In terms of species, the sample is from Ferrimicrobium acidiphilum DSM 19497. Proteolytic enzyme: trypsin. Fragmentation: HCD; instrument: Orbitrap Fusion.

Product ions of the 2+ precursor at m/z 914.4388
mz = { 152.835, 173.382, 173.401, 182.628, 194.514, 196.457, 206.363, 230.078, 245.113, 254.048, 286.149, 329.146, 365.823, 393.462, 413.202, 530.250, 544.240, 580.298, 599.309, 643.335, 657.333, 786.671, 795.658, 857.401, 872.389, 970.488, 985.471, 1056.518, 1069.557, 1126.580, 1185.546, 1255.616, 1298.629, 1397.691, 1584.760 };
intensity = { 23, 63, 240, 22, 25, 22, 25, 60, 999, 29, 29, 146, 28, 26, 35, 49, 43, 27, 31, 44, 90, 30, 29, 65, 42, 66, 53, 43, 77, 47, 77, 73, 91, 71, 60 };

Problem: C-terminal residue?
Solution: Glutamate, E.

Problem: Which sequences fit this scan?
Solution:
#1 NDVPLSDMIAELVGEPE | 99%

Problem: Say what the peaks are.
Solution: y2 at 245.113; y5 at 530.250; y6 at 643.335; b2 at 230.078; b3 at 329.146; b8 at 872.389; b9 at 985.471; b10 at 1056.518; b11 at 1185.546; b12 at 1298.629; b13 at 1397.691; internal PLSD at 413.202; internal PLSDMI at 657.333

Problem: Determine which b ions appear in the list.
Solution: b2, b3, b8, b9, b10, b11, b12 and b13.

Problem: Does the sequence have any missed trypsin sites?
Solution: Count: 0.

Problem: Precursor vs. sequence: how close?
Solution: Referenced to the computed m/z of 914.4377, the error is +1.2 ppm.

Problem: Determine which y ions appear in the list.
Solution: y2, y5 and y6.